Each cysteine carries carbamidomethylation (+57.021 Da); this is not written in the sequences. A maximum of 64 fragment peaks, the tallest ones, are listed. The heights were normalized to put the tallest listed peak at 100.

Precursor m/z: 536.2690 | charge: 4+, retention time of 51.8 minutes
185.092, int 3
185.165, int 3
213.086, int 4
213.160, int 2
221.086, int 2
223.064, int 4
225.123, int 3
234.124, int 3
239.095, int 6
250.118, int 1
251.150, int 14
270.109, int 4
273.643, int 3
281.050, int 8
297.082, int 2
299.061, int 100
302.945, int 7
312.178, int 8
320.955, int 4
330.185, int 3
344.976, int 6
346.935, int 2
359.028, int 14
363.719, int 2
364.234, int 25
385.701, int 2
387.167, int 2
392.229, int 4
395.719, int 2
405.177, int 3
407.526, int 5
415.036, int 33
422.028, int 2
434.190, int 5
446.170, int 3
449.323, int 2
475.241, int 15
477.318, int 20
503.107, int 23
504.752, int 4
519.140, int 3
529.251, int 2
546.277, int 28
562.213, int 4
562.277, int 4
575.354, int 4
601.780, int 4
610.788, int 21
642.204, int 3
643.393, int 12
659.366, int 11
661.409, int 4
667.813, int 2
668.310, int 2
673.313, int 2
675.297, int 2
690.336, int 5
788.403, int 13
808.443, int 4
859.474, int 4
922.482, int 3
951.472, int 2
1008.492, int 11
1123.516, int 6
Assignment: IHLLPSM(+15.99)NPDGYEIAYHR - 99%
Modified residues: oxidation on M7; Formula: C96H144N26O28S; Precursor mass error: +4.9 ppm; Explained intensity: 48%; Bonds covered: 14 of 17; From protein: Probable carboxypeptidase X1 (CPXM1, Q96SM3); Position in protein: 397-414; Measured neutral mass: 2141.047 Da; Stretches of unproven order: I1-H2, P5-S6, H17-R18
Fragment matches: 185.092 [internal-PS]; 213.086 [internal-PD]; 251.150 [b2]; 270.109 [internal-PDG]; 273.643 [y4++]; 312.178 [y2]; 330.185 [y5++]; 364.234 [b3]; 385.701 [y6-H2O++]; 395.719 [b7-H2O++]; 407.526 [y10+++]; 446.170 [internal-PSM(+15.99)N]; 449.323 [a4]; 475.241 [y3]; 477.318 [b4]; 504.752 [y8++]; 529.251 [y4-NH3]; 546.277 [y4]; 562.213 [internal-PDGYE]; 601.780 [y10-H2O++]; 610.788 [y10++]; 643.393 [b6-H2O]; 659.366 [y5]; 661.409 [b6]; 667.813 [y11++]; 668.310 [y11++ isotope]; 675.297 [internal-PDGYEI]; 788.403 [y6]; 808.443 [b7]; 922.482 [b8]; 951.472 [y7]; 1008.492 [y8]; 1123.516 [y9]

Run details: The sample under study is from Homo sapiens. The sample: material: exosomes (extracellular vesicles) from AML blasts; clinical group: acute myeloid leukemia; method: LC-MS/MS, Q Exactive. Protein cleavage by trypsin. The method of fragmentation was HCD.